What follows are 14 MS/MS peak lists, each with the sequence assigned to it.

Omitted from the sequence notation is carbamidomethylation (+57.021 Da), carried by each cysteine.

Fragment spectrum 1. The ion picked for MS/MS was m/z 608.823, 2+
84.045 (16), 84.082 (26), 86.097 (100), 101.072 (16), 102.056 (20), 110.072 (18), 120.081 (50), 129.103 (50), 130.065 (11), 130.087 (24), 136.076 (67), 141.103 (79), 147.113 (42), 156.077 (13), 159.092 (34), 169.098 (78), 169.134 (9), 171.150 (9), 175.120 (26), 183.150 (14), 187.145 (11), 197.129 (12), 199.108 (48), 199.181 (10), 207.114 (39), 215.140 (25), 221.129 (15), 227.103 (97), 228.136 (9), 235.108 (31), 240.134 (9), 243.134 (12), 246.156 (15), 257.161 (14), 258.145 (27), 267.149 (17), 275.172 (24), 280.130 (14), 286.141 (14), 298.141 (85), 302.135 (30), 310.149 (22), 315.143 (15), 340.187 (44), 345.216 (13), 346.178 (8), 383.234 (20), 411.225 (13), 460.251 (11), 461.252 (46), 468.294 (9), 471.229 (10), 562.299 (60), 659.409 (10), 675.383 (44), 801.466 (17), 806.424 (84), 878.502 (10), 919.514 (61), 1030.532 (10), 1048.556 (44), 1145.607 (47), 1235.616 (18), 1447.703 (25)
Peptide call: APEIMLTWQK
Estimated probability: 0.99
Assigned peaks:
immonium E-H2O	84.045
immonium K-NH3	84.082
immonium L/I	86.097
immonium Q	101.072
immonium E	102.056
y1-H2O	129.103
y1-NH3	130.087
a2	141.103
y1	147.113
immonium W	159.092
b2	169.098
int(LT-CO)	187.145
int(LT-H2O)	197.129
int(PE-CO)	199.108
int(LT)	215.140
int(PE)	227.103
int(EI)	243.134
y2-H2O	257.161
y2-NH3	258.145
y2	275.172
b3-H2O	280.130
b3	298.141
int(PEI)	340.187
int(MLT)	346.178
b4	411.225
y3	461.252
int(PEIM)	471.229
y4	562.299
y5	675.383
y6	806.424
y7	919.514
y8	1048.556
y9	1145.607

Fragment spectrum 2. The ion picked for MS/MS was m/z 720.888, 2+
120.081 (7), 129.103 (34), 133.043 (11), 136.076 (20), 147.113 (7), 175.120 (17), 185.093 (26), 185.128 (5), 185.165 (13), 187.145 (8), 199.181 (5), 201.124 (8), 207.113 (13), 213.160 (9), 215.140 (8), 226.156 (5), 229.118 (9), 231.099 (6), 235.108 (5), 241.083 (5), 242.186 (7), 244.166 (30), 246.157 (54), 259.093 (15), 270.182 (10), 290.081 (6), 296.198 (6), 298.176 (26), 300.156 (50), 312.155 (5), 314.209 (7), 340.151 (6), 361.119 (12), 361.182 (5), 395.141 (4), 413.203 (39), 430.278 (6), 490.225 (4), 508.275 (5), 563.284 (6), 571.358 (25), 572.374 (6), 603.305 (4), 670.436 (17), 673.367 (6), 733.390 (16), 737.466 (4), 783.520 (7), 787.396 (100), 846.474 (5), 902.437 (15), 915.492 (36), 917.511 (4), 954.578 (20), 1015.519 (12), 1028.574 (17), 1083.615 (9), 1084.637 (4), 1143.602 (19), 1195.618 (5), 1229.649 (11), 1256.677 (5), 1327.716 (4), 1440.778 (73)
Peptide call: [+42.0106]-AALDIKPSLEDAR
Estimated probability: 0.99
Assigned peaks:
y1	175.120
b2	185.093
y2	246.157
a3	270.182
b3	298.176
int(ALD)	300.156
y3	361.182
b4	413.203
y4	490.225
b5-H2O	508.275
y5	603.305
y7	787.396
y8	915.492
y9	1028.574
y10	1143.602
b11	1195.618
y11	1256.677
y12	1327.716
precursor	1440.778

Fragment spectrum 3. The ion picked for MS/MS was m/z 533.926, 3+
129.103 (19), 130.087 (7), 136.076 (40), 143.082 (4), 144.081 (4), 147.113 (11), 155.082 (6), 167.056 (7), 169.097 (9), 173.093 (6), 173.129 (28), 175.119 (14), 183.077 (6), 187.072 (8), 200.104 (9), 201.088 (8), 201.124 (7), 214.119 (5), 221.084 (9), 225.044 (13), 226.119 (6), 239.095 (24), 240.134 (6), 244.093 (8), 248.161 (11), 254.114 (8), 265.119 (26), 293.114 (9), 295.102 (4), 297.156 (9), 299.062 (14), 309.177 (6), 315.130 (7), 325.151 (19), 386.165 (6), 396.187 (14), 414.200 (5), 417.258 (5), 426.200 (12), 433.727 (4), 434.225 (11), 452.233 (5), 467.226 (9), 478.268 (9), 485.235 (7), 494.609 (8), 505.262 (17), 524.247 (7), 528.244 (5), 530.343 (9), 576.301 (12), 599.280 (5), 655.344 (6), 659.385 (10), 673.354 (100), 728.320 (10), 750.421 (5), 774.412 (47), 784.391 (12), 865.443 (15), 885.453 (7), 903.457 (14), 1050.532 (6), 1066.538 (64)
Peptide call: EAAAAAGGEAQPAAGETK
Estimated probability: 0.99
Assigned peaks:
y1-H2O	129.103
y1-NH3	130.087
y1	147.113
a2	173.093
b2-H2O	183.077
int(AAG)	200.104
b2	201.088
int(AAA)	214.119
int(PAA)	240.134
int(GGE)	244.093
y2	248.161
b3-H2O	254.114
int(AQP)	297.156
int(AGGE)	315.130
b4-H2O	325.151
int(GEAQ)	386.165
b5-H2O	396.187
b5	414.200
int(EAQP)	426.200
y4	434.225
b6-H2O	467.226
b6	485.235
y5	505.262
b7-H2O	524.247
y6	576.301
b8	599.280
y7-H2O	655.344
y7	673.354
b9	728.320
y8-NH3	784.391

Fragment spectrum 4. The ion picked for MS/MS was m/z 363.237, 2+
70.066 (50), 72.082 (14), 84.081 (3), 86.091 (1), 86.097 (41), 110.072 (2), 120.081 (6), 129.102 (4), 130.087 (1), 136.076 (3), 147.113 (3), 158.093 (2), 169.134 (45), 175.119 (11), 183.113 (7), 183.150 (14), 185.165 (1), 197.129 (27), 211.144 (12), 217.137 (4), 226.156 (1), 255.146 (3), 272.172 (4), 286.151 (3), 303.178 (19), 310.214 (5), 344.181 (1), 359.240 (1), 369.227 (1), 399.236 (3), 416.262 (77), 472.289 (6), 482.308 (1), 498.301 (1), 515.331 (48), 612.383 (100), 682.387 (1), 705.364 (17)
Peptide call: LPVLGAR
Estimated probability: 0.99
Assigned peaks:
immonium P	70.066
immonium V	72.082
immonium L/I	86.097
y1-NH3	158.093
int(PV-CO)	169.134
y1	175.119
a2	183.150
int(PV)	197.129
b2	211.144
y3-NH3	286.151
y3	303.178
b3	310.214
y4-NH3	399.236
y4	416.262
y5-NH3	498.301
y5	515.331
y6	612.383

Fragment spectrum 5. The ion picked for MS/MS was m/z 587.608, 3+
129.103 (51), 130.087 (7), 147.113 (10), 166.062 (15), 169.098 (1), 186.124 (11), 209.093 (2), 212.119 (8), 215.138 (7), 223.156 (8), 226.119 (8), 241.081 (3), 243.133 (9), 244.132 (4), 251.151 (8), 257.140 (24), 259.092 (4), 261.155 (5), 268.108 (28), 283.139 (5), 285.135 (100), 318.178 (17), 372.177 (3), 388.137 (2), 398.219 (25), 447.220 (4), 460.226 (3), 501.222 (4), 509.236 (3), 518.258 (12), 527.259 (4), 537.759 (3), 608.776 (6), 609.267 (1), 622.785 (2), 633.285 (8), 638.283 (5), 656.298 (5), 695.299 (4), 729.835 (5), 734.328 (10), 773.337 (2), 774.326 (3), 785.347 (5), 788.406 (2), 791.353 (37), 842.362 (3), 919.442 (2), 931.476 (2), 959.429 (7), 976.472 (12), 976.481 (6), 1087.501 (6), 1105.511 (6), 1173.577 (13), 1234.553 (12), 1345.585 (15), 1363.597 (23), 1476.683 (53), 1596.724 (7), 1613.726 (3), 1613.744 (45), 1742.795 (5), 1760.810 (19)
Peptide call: FHIEEEGKGTDAEGNK
Estimated probability: 0.99
Assigned peaks:
y1-H2O	129.103
y1-NH3	130.087
y1	147.113
int(GK)	186.124
int(IE-CO)	215.138
int(HI-CO)	223.156
int(EE-H2O)	241.081
int(IE)	243.133
y2-NH3	244.132
int(HI)	251.151
a2	257.140
int(EE)	259.092
y2	261.155
b2	285.135
y3	318.178
int(IEE)	372.177
int(EEE)	388.137
b3	398.219
y4	447.220
y9²⁺	460.226
int(IEEE)	501.222
int(HIEE)	509.236
y5	518.258
b4	527.259
y12-H2O²⁺	608.776
y12-NH3²⁺	609.267
y6	633.285
b5	656.298
y14-H2O²⁺	729.835
y7	734.328
y8-H2O	773.337
y8-NH3	774.326
b6	785.347
y8	791.353
b7	842.362
y9	919.442
y10	976.472
y11-H2O	1087.501
y11	1105.511
y12	1234.553
y13-H2O	1345.585
y13	1363.597
y14	1476.683
y15	1613.744
precursor	1760.810

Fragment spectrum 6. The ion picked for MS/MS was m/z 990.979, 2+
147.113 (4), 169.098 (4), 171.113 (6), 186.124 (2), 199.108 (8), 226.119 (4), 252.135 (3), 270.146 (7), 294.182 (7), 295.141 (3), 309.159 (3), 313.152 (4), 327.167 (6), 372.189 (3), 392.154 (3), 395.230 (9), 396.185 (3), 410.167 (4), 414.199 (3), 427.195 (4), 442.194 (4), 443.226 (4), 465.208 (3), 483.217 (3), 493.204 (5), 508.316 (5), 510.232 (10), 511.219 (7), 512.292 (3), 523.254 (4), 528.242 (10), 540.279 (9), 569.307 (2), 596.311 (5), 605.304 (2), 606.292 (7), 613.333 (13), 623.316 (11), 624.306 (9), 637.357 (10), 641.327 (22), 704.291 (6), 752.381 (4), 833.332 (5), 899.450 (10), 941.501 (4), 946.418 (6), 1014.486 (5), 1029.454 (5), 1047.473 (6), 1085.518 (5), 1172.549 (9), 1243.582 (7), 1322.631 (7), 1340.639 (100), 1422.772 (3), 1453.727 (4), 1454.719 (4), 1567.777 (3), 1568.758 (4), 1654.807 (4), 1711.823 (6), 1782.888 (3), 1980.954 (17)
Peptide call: TPAGSNLPASADFDELTFK
Estimated probability: 0.99
Assigned peaks:
y1	147.113
int(PA)	169.098
a2	171.113
b2	199.108
int(PAG)	226.119
b3-H2O	252.135
b3	270.146
y2	294.182
b4-H2O	309.159
int(PAGS)	313.152
b4	327.167
int(GSNL)	372.189
y3	395.230
b5-H2O	396.185
b5	414.199
int(PAGSN)	427.195
int(PASAD)	442.194
y4	508.316
b6-H2O	510.232
b6-NH3	511.219
b6	528.242
int(PAGSNL)	540.279
a7	613.333
b7-H2O	623.316
b7-NH3	624.306
y5	637.357
b7	641.327
y6	752.381
y7	899.450
y8	1014.486
y9	1085.518
y10	1172.549
y11	1243.582
y12-H2O	1322.631
y12	1340.639
y13	1453.727
y13 iso1	1454.719
y14	1567.777
y15	1654.807
y16	1711.823
precursor	1980.954

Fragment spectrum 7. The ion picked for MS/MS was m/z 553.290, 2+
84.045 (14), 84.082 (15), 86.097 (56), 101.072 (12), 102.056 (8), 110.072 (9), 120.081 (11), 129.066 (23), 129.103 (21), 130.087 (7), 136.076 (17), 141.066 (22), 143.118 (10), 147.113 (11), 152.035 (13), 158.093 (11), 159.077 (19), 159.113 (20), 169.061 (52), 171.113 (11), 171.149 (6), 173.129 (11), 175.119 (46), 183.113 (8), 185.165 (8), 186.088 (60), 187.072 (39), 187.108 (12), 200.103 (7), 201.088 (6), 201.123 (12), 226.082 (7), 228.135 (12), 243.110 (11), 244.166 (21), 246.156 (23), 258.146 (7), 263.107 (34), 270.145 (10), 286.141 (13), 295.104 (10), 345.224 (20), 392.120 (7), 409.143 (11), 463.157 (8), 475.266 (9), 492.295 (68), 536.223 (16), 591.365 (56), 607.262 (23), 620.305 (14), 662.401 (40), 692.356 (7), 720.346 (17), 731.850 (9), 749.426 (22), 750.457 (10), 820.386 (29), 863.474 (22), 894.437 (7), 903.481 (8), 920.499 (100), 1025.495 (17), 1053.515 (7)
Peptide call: GQGNSAVFVAR
Estimated probability: 0.99
Assigned peaks:
immonium Q-NH3	84.045
immonium Q	101.072
immonium F	120.081
int(SA-H2O)	141.066
int(AV-CO)	143.118
a2	158.093
int(SA)	159.077
b2-NH3	169.061
int(AV)	171.113
y1	175.119
b2	186.088
b3-NH3	226.082
b3	243.110
y2	246.156
int(SAV)	258.146
y3	345.224
y4-NH3	475.266
y4	492.295
y5	591.365
y6	662.401
y7	749.426
y8	863.474
y9	920.499

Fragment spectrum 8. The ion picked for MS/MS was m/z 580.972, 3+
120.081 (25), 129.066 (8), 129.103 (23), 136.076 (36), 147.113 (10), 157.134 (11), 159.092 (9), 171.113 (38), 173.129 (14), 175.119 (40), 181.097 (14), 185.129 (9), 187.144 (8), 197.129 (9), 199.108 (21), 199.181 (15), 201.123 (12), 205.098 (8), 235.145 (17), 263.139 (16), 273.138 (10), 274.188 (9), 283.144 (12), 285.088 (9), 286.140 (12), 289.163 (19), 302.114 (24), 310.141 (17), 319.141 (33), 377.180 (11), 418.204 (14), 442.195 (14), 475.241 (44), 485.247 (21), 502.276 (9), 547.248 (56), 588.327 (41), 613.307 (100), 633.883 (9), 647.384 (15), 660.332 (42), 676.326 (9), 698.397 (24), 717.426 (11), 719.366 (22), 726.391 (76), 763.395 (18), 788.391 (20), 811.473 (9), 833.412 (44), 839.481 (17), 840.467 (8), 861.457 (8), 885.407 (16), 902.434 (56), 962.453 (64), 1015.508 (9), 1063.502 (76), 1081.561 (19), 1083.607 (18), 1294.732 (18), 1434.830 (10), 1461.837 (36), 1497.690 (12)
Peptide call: RAEGAQLLNQIEQDR
Estimated probability: 0.99
Assigned peaks:
y1	175.119
y3	418.204
b5	485.247
y4	547.248
b6	613.307
y5	660.332
a7	698.397
b7	726.391
y6	788.391
b8	839.481
y7-NH3	885.407
y7	902.434

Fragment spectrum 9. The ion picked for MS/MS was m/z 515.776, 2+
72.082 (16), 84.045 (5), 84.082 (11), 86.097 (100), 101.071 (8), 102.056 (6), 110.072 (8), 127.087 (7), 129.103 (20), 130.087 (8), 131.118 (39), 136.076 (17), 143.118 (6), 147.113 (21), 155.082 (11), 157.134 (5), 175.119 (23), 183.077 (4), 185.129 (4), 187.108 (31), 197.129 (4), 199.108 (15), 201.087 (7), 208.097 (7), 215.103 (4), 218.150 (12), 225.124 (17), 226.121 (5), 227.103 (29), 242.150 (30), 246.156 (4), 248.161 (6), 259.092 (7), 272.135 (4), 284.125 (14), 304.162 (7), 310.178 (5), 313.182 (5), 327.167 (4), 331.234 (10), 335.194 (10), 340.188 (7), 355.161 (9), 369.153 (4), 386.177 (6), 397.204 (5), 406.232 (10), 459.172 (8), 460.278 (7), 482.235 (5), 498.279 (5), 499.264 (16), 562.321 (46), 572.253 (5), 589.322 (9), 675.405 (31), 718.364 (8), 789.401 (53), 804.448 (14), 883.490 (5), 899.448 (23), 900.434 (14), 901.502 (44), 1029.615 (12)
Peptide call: LQAEEELAK
Estimated probability: 0.99
Assigned peaks:
immonium E-H2O	84.045
immonium K-NH3	84.082
immonium L/I	86.097
immonium Q	101.071
immonium E	102.056
y1-H2O	129.103
y1-NH3	130.087
y1	147.113
y2	218.150
b2-NH3	225.124
b2	242.150
y3	331.234
int(AEEE)	459.172
y4	460.278
y5	589.322
y6	718.364
y7	789.401
y8-H2O	899.448
y8-NH3	900.434

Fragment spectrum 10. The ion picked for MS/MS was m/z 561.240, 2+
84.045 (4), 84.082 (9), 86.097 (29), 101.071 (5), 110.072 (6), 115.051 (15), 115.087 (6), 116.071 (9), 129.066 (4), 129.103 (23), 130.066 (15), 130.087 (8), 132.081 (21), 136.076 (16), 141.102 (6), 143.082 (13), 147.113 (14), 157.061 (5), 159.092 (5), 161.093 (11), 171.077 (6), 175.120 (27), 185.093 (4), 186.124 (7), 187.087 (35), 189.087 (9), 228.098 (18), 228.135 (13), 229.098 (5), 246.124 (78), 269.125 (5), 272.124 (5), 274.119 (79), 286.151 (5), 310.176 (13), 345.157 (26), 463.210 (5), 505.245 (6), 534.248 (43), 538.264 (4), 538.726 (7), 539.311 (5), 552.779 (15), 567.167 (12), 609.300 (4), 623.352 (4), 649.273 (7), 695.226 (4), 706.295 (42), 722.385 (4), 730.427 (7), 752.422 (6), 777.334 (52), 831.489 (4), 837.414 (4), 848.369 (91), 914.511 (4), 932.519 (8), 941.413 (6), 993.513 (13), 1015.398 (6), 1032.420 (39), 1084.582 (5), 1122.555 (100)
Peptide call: SWAAGDACQR
Estimated probability: 0.90
Assigned peaks:
immonium Q-NH3	84.045
immonium Q	101.071
int(AA-CO)	115.087
int(AG)	129.066
int(AA)	143.082
immonium W	159.092
y1	175.120
a2	246.124
b2	274.119
y2-NH3	286.151
b3	345.157
y3	463.210
y4	534.248
y5	649.273
y6	706.295
y7	777.334
y8	848.369

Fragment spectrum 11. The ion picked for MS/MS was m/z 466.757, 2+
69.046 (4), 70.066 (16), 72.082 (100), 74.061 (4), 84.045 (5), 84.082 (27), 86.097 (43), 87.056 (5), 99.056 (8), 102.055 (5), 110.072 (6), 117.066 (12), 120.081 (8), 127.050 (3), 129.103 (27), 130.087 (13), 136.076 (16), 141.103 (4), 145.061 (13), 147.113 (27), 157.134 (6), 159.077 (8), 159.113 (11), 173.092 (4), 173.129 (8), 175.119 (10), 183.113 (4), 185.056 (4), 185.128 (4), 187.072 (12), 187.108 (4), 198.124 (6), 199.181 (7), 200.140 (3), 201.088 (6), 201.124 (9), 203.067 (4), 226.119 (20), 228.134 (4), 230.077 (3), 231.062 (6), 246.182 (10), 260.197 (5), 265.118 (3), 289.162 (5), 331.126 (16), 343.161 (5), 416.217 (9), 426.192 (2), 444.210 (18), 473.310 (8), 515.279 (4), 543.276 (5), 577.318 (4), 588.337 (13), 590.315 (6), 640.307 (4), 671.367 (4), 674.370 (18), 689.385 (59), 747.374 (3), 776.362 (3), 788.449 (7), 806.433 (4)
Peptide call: GSVTDNLVK
Estimated probability: 0.99
Assigned peaks:
immonium V	72.082
immonium T	74.061
immonium K-NH3	84.082
immonium L/I	86.097
immonium N	87.056
a2	117.066
b2-H2O	127.050
y1-H2O	129.103
y1-NH3	130.087
b2	145.061
y1	147.113
int(SV-CO)	159.113
int(VT-CO)	173.129
int(VT-H2O)	183.113
int(SV)	187.108
int(NL-CO)	200.140
int(VT)	201.124
b3-H2O	226.119
int(NL)	228.134
int(DN)	230.077
y2	246.182
int(TDN)	331.126
int(DNL)	343.161
int(TDNL)	444.210
y4	473.310
y5	588.337
y6	689.385
y7	788.449

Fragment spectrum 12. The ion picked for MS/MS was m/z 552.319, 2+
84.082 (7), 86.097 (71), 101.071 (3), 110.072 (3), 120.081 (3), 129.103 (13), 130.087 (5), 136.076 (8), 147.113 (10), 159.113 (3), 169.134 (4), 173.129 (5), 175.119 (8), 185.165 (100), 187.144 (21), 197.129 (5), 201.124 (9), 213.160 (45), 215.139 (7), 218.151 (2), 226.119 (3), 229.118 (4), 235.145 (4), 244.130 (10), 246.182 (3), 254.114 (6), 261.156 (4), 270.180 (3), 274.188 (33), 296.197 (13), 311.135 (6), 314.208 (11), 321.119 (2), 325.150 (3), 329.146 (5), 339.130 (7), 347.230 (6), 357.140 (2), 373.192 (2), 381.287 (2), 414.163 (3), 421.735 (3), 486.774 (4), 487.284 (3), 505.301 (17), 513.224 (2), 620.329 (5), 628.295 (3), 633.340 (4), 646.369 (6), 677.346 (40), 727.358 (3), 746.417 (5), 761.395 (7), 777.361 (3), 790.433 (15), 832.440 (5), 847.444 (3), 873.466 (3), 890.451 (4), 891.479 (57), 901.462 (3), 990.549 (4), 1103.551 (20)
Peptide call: IVTLGDGTTVK
Estimated probability: 0.99
Assigned peaks:
immonium K-NH3	84.082
immonium L/I	86.097
y1-H2O	129.103
y1-NH3	130.087
y1	147.113
int(VT-CO)	173.129
a2	185.165
int(TL-CO)	187.144
int(TL-H2O)	197.129
int(VT)	201.124
b2	213.160
int(TL)	215.139
y2	246.182
b3-H2O	296.197
b3	314.208
y3	347.230
y10-H2O²⁺	486.774
y5-H2O	487.284
y5	505.301
y6	620.329
y7	677.346
y8	790.433
y9-H2O	873.466
y9	891.479
y10	990.549

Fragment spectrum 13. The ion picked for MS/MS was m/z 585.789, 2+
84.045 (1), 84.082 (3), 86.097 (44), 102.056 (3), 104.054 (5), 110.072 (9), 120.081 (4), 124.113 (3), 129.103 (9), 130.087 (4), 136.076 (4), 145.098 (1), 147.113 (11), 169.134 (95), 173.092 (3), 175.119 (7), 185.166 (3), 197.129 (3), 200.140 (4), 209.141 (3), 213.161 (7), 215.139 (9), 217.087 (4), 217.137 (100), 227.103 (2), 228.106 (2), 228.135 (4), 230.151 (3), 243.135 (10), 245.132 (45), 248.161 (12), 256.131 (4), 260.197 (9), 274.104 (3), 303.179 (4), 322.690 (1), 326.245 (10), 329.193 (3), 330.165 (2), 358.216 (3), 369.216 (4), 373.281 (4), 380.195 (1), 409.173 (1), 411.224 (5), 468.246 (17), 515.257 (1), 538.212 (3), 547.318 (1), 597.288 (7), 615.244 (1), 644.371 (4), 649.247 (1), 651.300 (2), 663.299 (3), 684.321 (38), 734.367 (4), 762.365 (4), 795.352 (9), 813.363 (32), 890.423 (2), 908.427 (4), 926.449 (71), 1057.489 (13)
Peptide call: LMLESEGYTK
Estimated probability: 0.99
Assigned peaks:
immonium E-H2O	84.045
immonium K-NH3	84.082
immonium L/I	86.097
immonium E	102.056
immonium M	104.054
y1-H2O	129.103
y1-NH3	130.087
immonium Y	136.076
y1	147.113
int(LE-CO)	215.139
a2	217.137
y2-H2O	230.151
int(LE)	243.135
b2	245.132
y2	248.161
int(SEG)	274.104
int(LES)	330.165
b3	358.216
y3	411.224
y4	468.246
y5	597.288
y6	684.321
y7-H2O	795.352
y7	813.363
y8	926.449
y9	1057.489

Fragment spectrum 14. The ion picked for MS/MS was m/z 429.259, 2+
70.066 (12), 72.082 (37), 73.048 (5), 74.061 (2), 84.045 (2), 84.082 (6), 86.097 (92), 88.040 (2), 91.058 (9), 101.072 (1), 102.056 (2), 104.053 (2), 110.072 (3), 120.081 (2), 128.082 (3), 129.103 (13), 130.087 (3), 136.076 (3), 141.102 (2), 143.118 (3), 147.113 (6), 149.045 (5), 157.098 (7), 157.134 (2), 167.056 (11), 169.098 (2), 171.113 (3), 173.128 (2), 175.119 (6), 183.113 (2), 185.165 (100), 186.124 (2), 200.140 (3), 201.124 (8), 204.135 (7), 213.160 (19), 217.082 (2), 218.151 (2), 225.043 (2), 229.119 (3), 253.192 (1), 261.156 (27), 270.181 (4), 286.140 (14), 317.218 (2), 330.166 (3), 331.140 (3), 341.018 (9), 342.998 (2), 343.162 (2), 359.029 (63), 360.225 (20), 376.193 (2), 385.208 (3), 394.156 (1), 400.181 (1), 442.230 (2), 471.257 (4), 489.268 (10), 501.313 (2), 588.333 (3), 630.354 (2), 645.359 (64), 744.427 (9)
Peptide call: LVGVEVGGK
Estimated probability: 0.99
Assigned peaks:
immonium V	72.082
immonium E-H2O	84.045
immonium K-NH3	84.082
immonium L/I	86.097
immonium E	102.056
y1-H2O	129.103
y1-NH3	130.087
y1	147.113
int(VG)	157.098
a2	185.165
y2-H2O	186.124
int(VE-CO)	201.124
y2	204.135
b2	213.160
int(VE)	229.119
y3	261.156
b3	270.181
int(GVE)	286.140
int(EVGG)	343.162
y4	360.225
int(VGVE)	385.208
y5-H2O	471.257
y5	489.268
y6	588.333
y7	645.359
y8	744.427

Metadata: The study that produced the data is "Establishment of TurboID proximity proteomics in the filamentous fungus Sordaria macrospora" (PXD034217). This one is from Sordaria macrospora. Mycelium ground in liquid nitrogen, lysed, SDS-denatured; biotinylated proteins enriched on Strep-Tactin Sepharose, short SDS-PAGE, in-gel trypsin digest, C18 StageTips; nanoLC C18 50 cm, Q Exactive HF, HCD, label-free quantification (MaxQuant). The digest was prepared with trypsin. For these measurements the instrument was Q Exactive HF. Fragments with a clear isotope pattern were recalculated as singly charged ions.